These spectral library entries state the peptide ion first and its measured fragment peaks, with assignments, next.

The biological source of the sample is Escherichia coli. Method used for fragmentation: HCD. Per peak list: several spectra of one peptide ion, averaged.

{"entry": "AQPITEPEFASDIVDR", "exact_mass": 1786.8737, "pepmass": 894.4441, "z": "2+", "peak_mz": [127.618, 129.102, 136.076, 147.113, 166.050, 175.119, 183.077, 183.150, 185.165, 197.128, 200.103, 211.144, 213.160, 215.139, 231.097, 268.166, 288.203, 294.182, 297.156, 312.192, 397.209, 413.240, 423.225, 442.237, 502.300, 574.784, 622.323, 704.359, 775.395, 786.395, 794.897, 922.464, 1051.508, 1106.586, 1148.559, 1277.603, 1340.695, 1378.651, 1491.734, 1588.788], "rel": [5, 10, 8, 7, 5, 34, 16, 56, 4, 4, 35, 30, 5, 5, 6, 5, 13, 16, 8, 22, 4, 5, 14, 6, 15, 8, 6, 6, 8, 4, 17, 11, 5, 5, 100, 16, 6, 43, 5, 25], "label": ["", "", "", "", "", "y1", "b2-NH3", "int(PI-CO)", "int(IV-CO)", "int(IT-H2O)", "b2", "int(PI)", "int(IV)", "int(IT)", "int(TE)", "", "", "int(PIT-H2O)", "b3", "int(PIT)", "", "", "", "", "y4", "y10²⁺", "b6-H2O", "y6", "y7", "", "y14²⁺", "y8", "y9", "", "y10", "y11", "", "y12", "y13", "y14"]}
Confidence: very strong, 99%